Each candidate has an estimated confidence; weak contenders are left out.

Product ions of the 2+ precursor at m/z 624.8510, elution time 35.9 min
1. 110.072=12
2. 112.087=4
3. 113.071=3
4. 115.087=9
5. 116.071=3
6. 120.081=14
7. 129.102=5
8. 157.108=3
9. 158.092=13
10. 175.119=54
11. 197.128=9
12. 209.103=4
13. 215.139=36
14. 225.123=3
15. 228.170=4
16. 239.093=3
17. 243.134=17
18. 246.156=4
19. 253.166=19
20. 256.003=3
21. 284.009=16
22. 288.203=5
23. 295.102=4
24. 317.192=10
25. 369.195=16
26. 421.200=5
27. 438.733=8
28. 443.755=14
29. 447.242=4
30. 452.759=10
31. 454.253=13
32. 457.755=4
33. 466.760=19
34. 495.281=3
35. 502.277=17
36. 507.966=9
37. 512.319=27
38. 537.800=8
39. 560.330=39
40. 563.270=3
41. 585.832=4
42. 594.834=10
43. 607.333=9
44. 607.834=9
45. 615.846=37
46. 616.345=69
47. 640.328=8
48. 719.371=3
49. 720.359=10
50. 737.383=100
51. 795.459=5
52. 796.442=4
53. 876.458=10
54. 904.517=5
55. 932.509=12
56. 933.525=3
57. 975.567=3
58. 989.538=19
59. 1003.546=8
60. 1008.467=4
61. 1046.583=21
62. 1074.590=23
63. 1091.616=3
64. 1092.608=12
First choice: EILRPWHAAR
Estimated confidence: firm
Elemental formula: C57H89N19O13
Error: -1.0 ppm
Intensity explained: 77%
Protein's organism: Homo sapiens
Order not shown by the fragments: none
Interpreted peaks: y(6) (737.38), precursor-17^2 (616.35), y(1) (175.12), y(9)^2 (560.33), precursor-18^2 (615.85), a(2) (215.14), b(4) (512.32), b(9) (1074.59), a(9) (1046.58), y(8)-17 (989.54), b(7)^2 (466.76), b(8)^2 (502.28), b(2) (243.13), y(6)^2 (369.20), y(4) (454.25), y(1)-17 (158.09), H immonium (110.07), b(7) (932.51), y(7)-17 (876.46), y(6)-17 (720.36), y(3) (317.19), b(9)^2 (537.80), b(8) (1003.55), y(7)-17^2 (438.73), y(5) (640.33), b(6) (795.46), int(PWH) (421.20), a(7) (904.52), y(7)^2 (447.24), y(2) (246.16), int(HA) (209.10), b(7)-18^2 (457.76), R-17 immonium (112.09), int(PWHAA) (563.27), y(8)-17^2 (495.28), y(1)-18 (157.11), b(2)-18 (225.12)

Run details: Taxonomy: Homo sapiens. The digestion used trypsin. Peptides were fragmented with HCD.